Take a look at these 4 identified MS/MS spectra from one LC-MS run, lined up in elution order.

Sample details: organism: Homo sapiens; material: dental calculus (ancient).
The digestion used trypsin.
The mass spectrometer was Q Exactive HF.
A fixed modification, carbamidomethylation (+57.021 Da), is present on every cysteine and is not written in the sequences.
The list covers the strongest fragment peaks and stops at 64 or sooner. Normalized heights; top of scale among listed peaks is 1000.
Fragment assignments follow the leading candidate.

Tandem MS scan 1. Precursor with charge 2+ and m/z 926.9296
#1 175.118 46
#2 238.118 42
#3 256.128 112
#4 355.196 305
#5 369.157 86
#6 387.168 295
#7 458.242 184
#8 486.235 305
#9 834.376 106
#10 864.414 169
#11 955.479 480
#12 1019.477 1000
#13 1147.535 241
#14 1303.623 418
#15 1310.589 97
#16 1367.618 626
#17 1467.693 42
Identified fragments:
- y1, 175.118
- int PSA-H2O, 238.118
- int PSA, 256.128
- int PSAV, 355.196
- b4-H2O, 369.157
- b4, 387.168
- a5, 458.242
- b5, 486.235
- b8, 834.376
- y9-CH4SO, 955.479
- y9, 1019.477
- y10, 1147.535
- y12-CH4SO, 1303.623
- y11, 1310.589
- y12, 1367.618
What it could be:
* MPSAVGYQPTLAEEM[+15.9949]GR	90%

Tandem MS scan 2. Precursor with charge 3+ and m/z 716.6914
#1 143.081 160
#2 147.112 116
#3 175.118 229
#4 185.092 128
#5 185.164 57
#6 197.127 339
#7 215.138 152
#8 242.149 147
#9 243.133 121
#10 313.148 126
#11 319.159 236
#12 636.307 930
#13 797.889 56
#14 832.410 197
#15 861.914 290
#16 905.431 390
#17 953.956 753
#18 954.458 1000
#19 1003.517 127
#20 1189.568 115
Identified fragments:
- b2, 143.081
- y1, 147.112
- int PS, 185.092
- int VP, 197.127
- int EL-CO, 215.138
- b3, 242.149
- int EL, 243.133
- int PSGA, 313.148
- y3, 319.159
- y19+++, 636.307
- y15++, 797.889
- y7, 832.410
- y17++, 861.914
- y18++, 905.431
- y19++, 953.956
- y19++ 13C, 954.458
What it could be:
* AAVPSGASTGAFEAVELRDGDK	90%

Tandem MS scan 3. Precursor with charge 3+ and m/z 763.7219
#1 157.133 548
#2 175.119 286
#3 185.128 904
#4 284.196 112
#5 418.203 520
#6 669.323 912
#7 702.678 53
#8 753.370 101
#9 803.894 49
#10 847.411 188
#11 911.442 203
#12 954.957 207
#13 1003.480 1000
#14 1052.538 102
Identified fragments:
- a2, 157.133
- y1, 175.119
- b2, 185.128
- b3, 284.196
- y4, 418.203
- y20+++, 669.323
- y14++, 753.370
- y15++, 803.894
- y16++, 847.411
- y18++, 911.442
- y19++, 954.957
- y20++, 1003.480
What it could be:
* AIVPSGASTGAFEAVELRDGGER	90%

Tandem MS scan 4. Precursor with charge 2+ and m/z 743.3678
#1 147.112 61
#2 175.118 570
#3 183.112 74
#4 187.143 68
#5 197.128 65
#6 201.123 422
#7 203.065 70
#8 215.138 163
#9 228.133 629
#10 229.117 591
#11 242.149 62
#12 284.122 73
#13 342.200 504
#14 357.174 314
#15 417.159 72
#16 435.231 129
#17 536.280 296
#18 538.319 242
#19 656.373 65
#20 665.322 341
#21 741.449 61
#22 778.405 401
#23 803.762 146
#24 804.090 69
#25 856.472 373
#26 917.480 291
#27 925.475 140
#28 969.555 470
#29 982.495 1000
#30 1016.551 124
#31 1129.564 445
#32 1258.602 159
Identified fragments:
- y1, 175.118
- b2, 228.133
- b3, 357.174
- y3, 435.231
- y4, 536.280
- y5, 665.322
- y6, 778.405
- y7, 925.475
- y8, 982.495
- y9, 1129.564
- y10, 1258.602
What it could be:
* LNEFGFLETPYR	90%